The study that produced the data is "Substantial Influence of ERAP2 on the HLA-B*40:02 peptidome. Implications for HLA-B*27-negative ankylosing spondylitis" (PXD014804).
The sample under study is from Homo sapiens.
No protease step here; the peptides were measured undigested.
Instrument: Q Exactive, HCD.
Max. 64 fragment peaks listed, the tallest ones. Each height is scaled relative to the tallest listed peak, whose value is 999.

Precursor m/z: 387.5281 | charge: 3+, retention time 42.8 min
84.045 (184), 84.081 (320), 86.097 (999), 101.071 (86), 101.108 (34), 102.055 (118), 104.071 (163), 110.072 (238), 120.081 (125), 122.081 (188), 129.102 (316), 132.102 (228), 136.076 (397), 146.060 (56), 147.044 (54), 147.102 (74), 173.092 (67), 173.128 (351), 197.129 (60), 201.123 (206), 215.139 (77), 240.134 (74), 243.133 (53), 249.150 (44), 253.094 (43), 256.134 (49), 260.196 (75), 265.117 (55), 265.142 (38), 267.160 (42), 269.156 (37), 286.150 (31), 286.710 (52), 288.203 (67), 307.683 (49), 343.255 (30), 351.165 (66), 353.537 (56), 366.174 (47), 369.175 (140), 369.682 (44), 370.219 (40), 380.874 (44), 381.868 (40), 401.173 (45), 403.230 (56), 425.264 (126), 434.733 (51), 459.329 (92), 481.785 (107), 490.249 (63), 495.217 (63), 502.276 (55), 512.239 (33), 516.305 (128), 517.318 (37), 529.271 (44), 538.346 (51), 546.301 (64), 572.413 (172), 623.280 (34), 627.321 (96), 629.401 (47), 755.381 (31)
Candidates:
  YELQSHDRL (confident)
Mods: none; Elemental formula: C50H77N15O17; Matched intensity: 39%; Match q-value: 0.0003
Labelled peaks: L/I immonium = 86.097, Y immonium = 136.076, H immonium = 110.072, y1 = 132.102, E-H2O immonium = 84.045, E immonium = 102.055, y5 = 627.321, Q immonium = 101.071, y2 = 288.203, y8-H2O^2 = 490.249, y3 = 403.230, a2 = 265.117, y7^2 = 434.733, y6-NH3^2 = 369.682, y6 = 755.381